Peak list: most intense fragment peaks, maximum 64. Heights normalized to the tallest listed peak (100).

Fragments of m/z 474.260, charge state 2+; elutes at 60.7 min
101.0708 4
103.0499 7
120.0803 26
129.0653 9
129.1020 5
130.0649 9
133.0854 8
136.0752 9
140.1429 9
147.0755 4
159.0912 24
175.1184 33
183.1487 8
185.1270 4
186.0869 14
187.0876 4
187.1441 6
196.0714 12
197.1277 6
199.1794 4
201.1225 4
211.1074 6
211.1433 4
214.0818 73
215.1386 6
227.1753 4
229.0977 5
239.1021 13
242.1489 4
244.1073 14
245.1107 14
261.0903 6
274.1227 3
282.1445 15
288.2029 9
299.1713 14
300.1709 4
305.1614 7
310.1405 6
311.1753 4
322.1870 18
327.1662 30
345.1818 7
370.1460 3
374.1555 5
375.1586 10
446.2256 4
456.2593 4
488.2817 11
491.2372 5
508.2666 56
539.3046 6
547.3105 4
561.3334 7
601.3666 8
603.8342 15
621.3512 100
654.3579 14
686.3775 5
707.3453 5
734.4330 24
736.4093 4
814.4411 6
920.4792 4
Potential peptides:
  (+27.99)-GQILWFR [fairly high, 85%]
Modifications: formylation on the N-terminus
Chemical formula: C46H66N12O10
Monoisotopic mass: 946.5025 Da
Share of listed intensity explained: 60%
Backbone bonds with an ion: 5 of 6
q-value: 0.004
Neutral mass: 946.505 Da
Residues whose order the peaks leave open: G1-Q2
Peak assignments:
y4: 621.3512
b2: 214.0818
y3: 508.2666
y1: 175.1184
b3: 327.1662
imm F: 120.0803
imm W: 159.0912
y5: 734.4330
y2: 322.1870
a2: 186.0869
a3: 299.1713
b2-H2O: 196.0714
y2-NH3: 305.1614
b3-NH3: 310.1405
y3-NH3: 491.2372
y4²⁺: 311.1753
int IL-CO: 199.1794
int LW: 300.1709
int IL: 227.1753
int QI: 242.1489
imm Q: 101.0708

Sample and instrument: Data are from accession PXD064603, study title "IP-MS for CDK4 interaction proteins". The biological material was derived from Homo sapiens. Sample conditions: strain: HEK-293T; material: cells; genotype: Flag empty vector; treatment: anti-Flag immunoprecipitation; time: 48 h after transfection; extract: Flag M2-agarose pull-down, SDS-PAGE. The digest was prepared with trypsin. Mass spectrometer Orbitrap Fusion Lumos, fragmentation HCD.